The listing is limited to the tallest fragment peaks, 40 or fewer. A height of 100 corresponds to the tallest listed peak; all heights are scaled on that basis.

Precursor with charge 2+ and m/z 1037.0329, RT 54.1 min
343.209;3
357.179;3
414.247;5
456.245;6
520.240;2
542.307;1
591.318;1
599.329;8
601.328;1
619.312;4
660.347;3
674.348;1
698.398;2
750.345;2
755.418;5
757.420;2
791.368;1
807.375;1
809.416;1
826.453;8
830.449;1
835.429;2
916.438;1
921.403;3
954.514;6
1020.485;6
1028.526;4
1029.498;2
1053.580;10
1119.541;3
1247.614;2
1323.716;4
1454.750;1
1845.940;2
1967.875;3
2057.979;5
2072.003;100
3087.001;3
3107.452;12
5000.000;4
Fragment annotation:
y3	343.209
b3	357.179
y4	414.247
b4	456.245
int QEVY	520.240
y5	542.307
a5	591.318
y6	599.329
b5	619.312
y7	698.398
b6	750.345
y8	755.418
b7	807.375
y16(2+)	809.416
y9	826.453
b8	921.403
y10	954.514
b9	1020.485
parent-NH3(2+)	1028.526
y11	1053.580
b10	1119.541
b11	1247.614
y14	1323.716
y15	1454.750
y18	1845.940
Rank 1: VQEVYMGNVVQAGVGQAPAR
Confidence in the match: 0.99
PTMs: none
Molecular formula: C89H145N27O28S
Explained intensity: 40%
Cleavages seen: 16 of 19
Residues whose order the peaks leave open: V1-Q2, P18-R20

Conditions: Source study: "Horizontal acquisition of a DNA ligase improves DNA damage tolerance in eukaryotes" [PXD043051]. The sample was obtained from Adineta vaga. Experimental condition: material: whole animal soluble protein extract. The protein sample was treated with trypsin for digestion. The measurements were made on timsTOF Pro.